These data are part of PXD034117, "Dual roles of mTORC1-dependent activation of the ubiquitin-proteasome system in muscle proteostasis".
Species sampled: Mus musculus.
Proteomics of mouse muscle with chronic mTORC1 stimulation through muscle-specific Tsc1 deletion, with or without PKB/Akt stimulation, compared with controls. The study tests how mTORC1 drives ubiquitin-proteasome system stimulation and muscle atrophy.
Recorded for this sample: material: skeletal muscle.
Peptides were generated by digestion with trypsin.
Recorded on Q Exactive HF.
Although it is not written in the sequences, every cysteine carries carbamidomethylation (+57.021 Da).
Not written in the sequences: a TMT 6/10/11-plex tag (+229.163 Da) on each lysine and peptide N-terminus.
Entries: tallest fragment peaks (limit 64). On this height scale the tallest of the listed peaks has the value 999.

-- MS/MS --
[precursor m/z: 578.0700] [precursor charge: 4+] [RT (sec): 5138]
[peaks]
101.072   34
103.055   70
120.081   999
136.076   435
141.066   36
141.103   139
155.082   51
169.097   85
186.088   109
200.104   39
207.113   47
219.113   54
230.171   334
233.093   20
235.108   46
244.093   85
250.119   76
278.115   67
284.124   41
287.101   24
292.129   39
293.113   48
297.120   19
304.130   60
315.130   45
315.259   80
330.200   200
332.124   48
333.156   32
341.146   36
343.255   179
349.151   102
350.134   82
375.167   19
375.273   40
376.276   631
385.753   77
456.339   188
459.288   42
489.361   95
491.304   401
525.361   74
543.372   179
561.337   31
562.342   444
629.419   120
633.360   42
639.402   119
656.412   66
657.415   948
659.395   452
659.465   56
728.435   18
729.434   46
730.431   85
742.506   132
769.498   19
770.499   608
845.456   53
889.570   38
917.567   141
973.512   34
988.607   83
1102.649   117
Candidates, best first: {"LLSNLFANYAGADAPADK": "99%"}
Monoisotopic mass: 2308.2469 Da; Share of listed intensity explained: 88%; Backbone bonds with an ion: 15 of 17; Source protein: Myosin-7 (Myh7, Q91Z83); Location: 616-633
Annotated peaks:
120.081	imm F
136.076	imm Y
141.103	int AP-CO
169.097	int AP
186.088	int AN
200.104	int AGA
207.113	int YA-CO
219.113	int FA
230.171	intact tag
235.108	int YA
244.093	int GAD
250.119	int NY-CO
278.115	int NY
284.124	int DAP
292.129	int YAG
315.130	int AGAD
315.259	a1
330.200	y4²⁺
333.156	int FAN
343.255	b1
349.151	int ANY
376.276	y1
456.339	b2
491.304	y2
525.361	b3-H2O
543.372	b3
562.342	y3
629.419	a4
639.402	b4-H2O
657.415	b4
659.395	y4
730.431	y5
742.506	a5
770.499	b5
845.456	y6
889.570	a6
917.567	b6
973.512	y8
988.607	b7
1102.649	b8